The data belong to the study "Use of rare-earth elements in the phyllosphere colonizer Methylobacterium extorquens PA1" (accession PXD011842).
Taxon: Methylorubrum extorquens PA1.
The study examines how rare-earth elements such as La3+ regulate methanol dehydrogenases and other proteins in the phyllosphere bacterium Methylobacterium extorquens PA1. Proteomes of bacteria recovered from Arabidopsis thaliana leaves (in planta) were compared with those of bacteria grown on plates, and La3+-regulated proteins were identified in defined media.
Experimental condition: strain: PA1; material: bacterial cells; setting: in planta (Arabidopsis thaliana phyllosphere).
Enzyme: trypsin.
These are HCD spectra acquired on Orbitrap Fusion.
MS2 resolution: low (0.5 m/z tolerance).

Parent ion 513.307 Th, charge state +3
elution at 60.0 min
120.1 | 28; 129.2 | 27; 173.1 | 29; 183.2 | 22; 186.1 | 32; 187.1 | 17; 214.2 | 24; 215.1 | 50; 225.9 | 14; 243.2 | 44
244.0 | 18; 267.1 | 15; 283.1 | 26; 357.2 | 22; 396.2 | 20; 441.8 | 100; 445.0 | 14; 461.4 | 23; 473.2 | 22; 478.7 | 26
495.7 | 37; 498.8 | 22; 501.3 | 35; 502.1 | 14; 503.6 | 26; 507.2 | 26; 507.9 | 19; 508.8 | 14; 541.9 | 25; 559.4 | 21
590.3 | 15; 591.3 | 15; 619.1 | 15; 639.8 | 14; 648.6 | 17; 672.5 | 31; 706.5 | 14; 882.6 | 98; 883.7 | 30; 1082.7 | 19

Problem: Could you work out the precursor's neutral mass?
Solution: 1536.899 Da, obtained as 3 × (m/z − 1.00728).

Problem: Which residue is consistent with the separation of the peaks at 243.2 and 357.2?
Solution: The gap comes to 114.0. The residue that fits is asparagine (N), residue mass 114.0.

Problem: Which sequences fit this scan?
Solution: LENVSLPLLGQAKR
Confidence: almost certain, 99%

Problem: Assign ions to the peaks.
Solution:
- y5, 559.4
- y6, 672.5
- y8, 882.6
- y8++, 441.8
- y9++, 498.8
- y10, 1082.7
- y10++, 541.9
- y12++, 648.6
- b2, 243.2
- b3, 357.2
- a2, 215.1
- y8 iso1, 883.7